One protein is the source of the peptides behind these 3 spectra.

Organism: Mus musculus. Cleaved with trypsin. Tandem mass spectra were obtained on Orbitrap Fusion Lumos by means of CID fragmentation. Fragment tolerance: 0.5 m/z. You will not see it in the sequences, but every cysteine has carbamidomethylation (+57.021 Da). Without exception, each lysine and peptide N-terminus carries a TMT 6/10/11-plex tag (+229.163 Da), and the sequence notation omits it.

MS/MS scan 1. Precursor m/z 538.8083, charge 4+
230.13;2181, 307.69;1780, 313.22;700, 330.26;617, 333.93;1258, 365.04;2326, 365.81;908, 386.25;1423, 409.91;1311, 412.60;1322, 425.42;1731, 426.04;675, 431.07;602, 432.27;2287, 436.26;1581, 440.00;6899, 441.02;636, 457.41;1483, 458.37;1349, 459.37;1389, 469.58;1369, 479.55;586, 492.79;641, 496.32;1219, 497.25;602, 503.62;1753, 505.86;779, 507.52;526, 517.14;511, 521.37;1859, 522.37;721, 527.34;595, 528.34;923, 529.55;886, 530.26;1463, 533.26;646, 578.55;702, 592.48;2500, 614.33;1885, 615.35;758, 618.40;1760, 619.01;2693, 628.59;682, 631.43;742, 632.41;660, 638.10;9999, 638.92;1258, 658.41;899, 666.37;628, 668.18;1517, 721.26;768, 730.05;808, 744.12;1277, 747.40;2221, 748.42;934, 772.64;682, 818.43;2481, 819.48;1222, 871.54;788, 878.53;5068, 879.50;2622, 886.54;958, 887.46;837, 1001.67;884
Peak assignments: 425.42 -> y3 +HIR, 496.32 -> y4 +A, 666.37 -> y6 +GI, 333.93 -> y6^2, 878.53 -> y8 +PD, 440.00 -> y8^2, 618.40 -> y9^2 +K, 668.18 -> y10^2 +V, 469.58 -> y11^3 +A, 632.41 -> b4, 747.40 -> b5 +D, 818.43 -> b6 +A, 638.10 -> b8^2 +VK, 744.12 -> b10^2 +PD, 772.64 -> b11^2 +G, 527.34 -> b3-H2O, 614.33 -> b4-H2O, 615.35 -> b4-H2O M+1, 748.42 -> b5 M+1, 819.48 -> b6 M+1, 879.50 -> y8 M+1
Interpretation: IDSSDAVKPDGIAHIR
Estimated probability: 99%

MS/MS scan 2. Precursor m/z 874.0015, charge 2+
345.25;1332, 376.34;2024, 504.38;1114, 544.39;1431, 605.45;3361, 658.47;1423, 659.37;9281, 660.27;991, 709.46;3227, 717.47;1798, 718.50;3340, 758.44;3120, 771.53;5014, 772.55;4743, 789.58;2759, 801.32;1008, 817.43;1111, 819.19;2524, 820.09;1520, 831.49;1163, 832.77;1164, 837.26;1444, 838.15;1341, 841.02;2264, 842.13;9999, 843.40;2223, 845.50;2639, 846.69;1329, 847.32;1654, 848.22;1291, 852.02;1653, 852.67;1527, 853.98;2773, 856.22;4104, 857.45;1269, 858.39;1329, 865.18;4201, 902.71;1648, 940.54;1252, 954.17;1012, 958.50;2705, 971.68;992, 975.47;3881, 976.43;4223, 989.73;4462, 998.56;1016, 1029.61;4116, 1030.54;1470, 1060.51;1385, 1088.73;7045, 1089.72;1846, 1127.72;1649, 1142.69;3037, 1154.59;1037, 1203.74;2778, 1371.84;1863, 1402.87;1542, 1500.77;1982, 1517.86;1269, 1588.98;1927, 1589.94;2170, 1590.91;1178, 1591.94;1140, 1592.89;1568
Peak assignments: 376.34 -> y1 +K, 504.38 -> y2 +Q, 605.45 -> y3 +T, 718.50 -> y4 +L, 789.58 -> y5 +A, 902.71 -> y6 +L, 989.73 -> y7 +S, 1088.73 -> y8 +V, 1203.74 -> y9 +D, 1402.87 -> y11 +AQ, 345.25 -> b1 +D, 544.39 -> b3 +AQ, 659.37 -> b4 +D, 758.44 -> b5 +V, 845.50 -> b6 +S, 958.50 -> b7 +L, 1029.61 -> b8 +A, 1142.69 -> b9 +L, 1371.84 -> b11 +TQ, 771.53 -> y5-H2O, 971.68 -> y7-H2O, 940.54 -> b7-H2O, 817.43 -> a6, 865.18 -> parent-H2O^2, 660.27 -> b4 M+1, 846.69 -> b6 M+1, 1030.54 -> b8 M+1, 1089.72 -> y8 M+1
Interpretation: DAQDVSLALTQK
Estimated probability: 99%

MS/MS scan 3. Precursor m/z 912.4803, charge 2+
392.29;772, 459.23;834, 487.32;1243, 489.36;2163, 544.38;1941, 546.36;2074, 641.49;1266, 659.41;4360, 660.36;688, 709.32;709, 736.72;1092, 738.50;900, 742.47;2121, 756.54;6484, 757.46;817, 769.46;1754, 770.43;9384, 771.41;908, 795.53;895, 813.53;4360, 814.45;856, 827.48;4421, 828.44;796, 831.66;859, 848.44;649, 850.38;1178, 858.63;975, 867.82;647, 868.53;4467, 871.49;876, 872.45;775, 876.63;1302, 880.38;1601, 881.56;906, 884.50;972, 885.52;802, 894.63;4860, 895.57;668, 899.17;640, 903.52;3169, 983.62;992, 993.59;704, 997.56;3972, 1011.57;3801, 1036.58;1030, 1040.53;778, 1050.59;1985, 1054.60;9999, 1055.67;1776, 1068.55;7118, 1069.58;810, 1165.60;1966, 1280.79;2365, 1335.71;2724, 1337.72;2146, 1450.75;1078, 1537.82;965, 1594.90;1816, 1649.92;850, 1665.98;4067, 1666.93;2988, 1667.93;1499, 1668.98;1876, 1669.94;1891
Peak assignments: 489.36 -> y2 +P(+15.99)K, 546.36 -> y3 +G, 659.41 -> y4 +P(+15.99), 756.54 -> y5 +P, 813.53 -> y6 +G, 1537.82 -> y14, 769.46 -> y14^2, 1011.57 -> b9, 1068.55 -> b10 +G, 1165.60 -> b11 +P, 1335.71 -> b13 +P(+15.99)G, 641.49 -> y4-H2O, 738.50 -> y5-H2O, 795.53 -> y6-H2O, 993.59 -> b9-H2O, 1050.59 -> b10-H2O, 1040.53 -> a10, 903.52 -> parent-H2O^2, 660.36 -> y4 M+1, 757.46 -> y5 M+1, 814.45 -> y6 M+1, 1069.58 -> b10 M+1
Interpretation: GTPGEPGADGPP(+15.99)GP(+15.99)K
Estimated probability: 90%

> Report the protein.
Collagen alpha-3(VI) chain (Col6a3, E9PWQ3).